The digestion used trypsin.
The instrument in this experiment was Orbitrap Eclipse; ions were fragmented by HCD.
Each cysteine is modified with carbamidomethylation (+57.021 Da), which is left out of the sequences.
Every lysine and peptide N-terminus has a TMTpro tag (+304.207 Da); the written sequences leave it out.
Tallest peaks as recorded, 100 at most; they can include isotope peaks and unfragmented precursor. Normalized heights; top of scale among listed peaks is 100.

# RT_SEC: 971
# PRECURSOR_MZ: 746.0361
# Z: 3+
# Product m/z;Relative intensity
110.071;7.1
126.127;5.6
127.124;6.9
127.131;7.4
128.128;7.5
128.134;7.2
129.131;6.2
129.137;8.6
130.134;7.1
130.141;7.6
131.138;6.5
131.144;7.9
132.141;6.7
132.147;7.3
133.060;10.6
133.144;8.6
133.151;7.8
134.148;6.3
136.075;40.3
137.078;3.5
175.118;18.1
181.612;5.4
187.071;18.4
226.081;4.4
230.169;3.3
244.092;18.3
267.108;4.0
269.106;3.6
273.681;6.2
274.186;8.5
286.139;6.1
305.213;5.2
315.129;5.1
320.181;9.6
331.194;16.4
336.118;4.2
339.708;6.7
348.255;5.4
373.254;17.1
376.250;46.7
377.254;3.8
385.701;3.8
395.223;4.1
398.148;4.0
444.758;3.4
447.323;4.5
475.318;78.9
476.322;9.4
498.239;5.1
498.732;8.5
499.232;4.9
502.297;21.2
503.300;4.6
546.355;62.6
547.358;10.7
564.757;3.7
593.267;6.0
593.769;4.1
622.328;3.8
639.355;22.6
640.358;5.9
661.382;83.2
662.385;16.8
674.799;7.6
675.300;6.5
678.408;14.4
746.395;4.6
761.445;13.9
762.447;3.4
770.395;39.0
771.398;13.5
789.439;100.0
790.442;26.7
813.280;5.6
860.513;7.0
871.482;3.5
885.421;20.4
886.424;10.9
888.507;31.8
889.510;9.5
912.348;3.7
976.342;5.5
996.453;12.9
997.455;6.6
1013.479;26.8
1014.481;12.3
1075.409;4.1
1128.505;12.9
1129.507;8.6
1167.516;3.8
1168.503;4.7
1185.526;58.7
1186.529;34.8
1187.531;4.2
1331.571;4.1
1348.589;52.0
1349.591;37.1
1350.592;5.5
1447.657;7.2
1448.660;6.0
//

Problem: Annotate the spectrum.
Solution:
110.07	imm(H)
126.13	reporter ion
127.12	reporter ion
127.13	reporter ion
128.13	reporter ion
128.13	reporter ion
129.13	reporter ion
129.14	reporter ion
130.13	reporter ion
130.14	reporter ion
131.14	reporter ion
131.14	reporter ion
132.14	reporter ion
132.15	reporter ion
133.14	reporter ion
133.15	reporter ion
134.15	reporter ion
136.08	imm(Y)
137.08	imm(Y) isotope
175.12	y1
187.07	internal AD
244.09	internal DQ
267.11	internal HE
269.11	internal MH
274.19	y2
286.14	internal VAD
305.21	intact tag
315.13	internal ADQ
320.18	y5^2
336.12	internal YGD
348.26	a1
373.25	y3
376.25	b1
377.25	b1 isotope
385.70	y6^2
398.15	internal MHE
447.32	a2
475.32	b2
476.32	b2 isotope
498.24	y8-18^2
498.73	y8-17^2
499.23	y8-17^2 isotope
502.30	y4
503.30	y4 isotope
546.36	b3
547.36	b3 isotope
564.76	y9^2
593.27	y10^2
593.77	y10^2 isotope
622.33	y5-17
639.36	y5
640.36	y5 isotope
661.38	b4
662.39	b4 isotope
674.80	y11^2
675.30	y11^2 isotope
761.45	a5
762.45	a5 isotope
770.40	y6
771.40	y6 isotope
789.44	b5
790.44	b5 isotope
860.51	a6
871.48	b6-17
885.42	y7
886.42	y7 isotope
888.51	b6
889.51	b6 isotope
996.45	y8-17
997.46	y8-17 isotope
1013.48	y8
1014.48	y8 isotope
1128.51	y9
1129.51	y9 isotope
1167.52	y10-18
1168.50	y10-17
1185.53	y10
1186.53	y10 isotope
1187.53	y10 2nd isotope
1331.57	y11-17
1348.59	y11
1349.59	y11 isotope
1350.59	y11 2nd isotope
1447.66	y12
1448.66	y12 isotope

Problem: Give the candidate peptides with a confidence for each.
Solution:
#1 AVADQVYGDQDMHEVVR, 99%

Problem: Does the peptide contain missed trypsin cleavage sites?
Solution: No missed sites.